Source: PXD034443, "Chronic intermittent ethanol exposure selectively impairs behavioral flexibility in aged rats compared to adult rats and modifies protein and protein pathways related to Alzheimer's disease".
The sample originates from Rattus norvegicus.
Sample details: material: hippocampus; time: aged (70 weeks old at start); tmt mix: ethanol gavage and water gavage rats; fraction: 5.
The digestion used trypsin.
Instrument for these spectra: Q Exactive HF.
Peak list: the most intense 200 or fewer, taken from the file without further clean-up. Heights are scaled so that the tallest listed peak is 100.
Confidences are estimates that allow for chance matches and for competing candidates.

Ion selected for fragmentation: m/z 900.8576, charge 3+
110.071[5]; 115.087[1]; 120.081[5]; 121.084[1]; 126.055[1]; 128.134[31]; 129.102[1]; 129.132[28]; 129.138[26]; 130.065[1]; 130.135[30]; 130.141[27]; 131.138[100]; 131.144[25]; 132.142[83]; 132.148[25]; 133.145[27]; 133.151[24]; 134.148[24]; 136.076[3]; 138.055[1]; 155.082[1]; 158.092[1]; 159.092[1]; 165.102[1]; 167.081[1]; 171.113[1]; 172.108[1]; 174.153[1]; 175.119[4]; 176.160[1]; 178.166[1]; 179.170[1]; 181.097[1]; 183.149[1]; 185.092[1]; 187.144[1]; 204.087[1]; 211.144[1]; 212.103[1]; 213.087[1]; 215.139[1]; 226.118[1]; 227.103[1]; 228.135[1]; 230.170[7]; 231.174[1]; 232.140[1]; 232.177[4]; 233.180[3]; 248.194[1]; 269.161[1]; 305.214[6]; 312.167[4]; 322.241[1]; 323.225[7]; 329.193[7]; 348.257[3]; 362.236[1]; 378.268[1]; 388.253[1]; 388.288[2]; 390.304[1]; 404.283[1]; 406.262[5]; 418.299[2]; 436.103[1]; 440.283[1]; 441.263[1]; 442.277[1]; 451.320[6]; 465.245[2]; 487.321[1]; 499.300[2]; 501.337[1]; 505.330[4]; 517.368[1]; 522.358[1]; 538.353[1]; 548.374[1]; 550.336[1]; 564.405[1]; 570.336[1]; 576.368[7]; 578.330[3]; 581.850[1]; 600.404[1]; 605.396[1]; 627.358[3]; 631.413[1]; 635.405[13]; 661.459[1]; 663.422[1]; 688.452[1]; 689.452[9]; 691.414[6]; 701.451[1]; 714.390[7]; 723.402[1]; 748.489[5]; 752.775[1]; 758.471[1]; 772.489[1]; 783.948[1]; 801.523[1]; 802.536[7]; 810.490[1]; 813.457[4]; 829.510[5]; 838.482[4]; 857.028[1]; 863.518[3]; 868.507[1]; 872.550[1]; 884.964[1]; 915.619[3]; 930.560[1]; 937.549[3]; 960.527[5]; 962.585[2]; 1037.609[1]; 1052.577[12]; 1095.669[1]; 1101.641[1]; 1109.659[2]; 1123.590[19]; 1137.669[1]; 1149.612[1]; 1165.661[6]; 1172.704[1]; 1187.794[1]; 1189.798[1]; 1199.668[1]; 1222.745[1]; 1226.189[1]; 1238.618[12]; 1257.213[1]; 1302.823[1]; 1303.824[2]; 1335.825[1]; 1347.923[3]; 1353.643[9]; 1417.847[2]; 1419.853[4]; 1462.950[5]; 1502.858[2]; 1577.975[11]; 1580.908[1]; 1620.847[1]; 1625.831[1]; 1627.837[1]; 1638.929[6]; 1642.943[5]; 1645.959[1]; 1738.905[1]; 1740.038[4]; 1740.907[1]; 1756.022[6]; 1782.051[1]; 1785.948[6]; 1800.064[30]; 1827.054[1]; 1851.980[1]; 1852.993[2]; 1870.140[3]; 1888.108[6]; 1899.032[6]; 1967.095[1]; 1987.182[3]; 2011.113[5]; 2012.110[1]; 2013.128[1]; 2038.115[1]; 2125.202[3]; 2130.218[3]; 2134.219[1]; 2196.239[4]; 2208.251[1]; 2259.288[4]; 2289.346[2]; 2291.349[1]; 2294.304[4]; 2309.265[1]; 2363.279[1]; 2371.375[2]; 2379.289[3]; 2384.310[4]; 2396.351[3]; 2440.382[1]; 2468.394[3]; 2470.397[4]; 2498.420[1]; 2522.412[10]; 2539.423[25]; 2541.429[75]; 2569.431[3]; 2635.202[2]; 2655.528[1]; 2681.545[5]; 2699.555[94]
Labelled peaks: y1 +R (175.119), y2 +G (232.140), y3 +P (329.193), y3^2 (165.102), y4 +L (442.277), y5 +G (499.300), y6 +A (570.336), y7 +G (627.358), y8 +S (714.390), y9 +V (813.457), y10 +F (960.527), y11 +Y (1123.590), y12 +D (1238.618), y13 +D (1353.643), y14 +K(tmtpro) (1785.948), y15 +L (1899.032), y17 +IL (2125.202), y18 +A (2196.239), b1 +(tmtpro)-T (406.262), b2 +V (505.330), b3 +A (576.368), b4 +I (689.452), b5 +L (802.536), b6 +L (915.619), b7 +K(tmtpro) (1347.923), b8 +D (1462.950), b9 +D (1577.975), b11 +YF (1888.108), b12 +V (1987.182), b13^2 +S (1037.609), b15^2 +GA (1101.641), b16 +G (2259.288), y1-NH3 (158.092), y3-NH3 (312.167), y14-NH3^2 (884.964), b2-H2O (487.321), a1 (378.268), a3 (548.374), a4 (661.459), immonium F (120.081), immonium Y (136.076), intact tag (305.214), reporter ion (128.134), reporter ion (129.132), reporter ion (129.138), reporter ion (130.135), reporter ion (130.141), reporter ion (131.138), reporter ion (131.144), reporter ion (132.142), reporter ion (132.148), reporter ion (133.145), reporter ion (133.151), reporter ion (134.148), immonium F isotope (121.084)
Peptide candidates:
1. (tmtpro)-TVAILLK(tmtpro)DDYFVSGAGLPGR (high, 99%)
Modified residues: a TMTpro tag on the N-terminus and a TMTpro tag on K7
Formula: C112[13C]14H204N26[15N]4O34
Error: +0.1 ppm
Bonds covered: 19 of 19
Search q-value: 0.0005
Neutral mass: 2699.551 Da
Order not fixed by the main ion series: none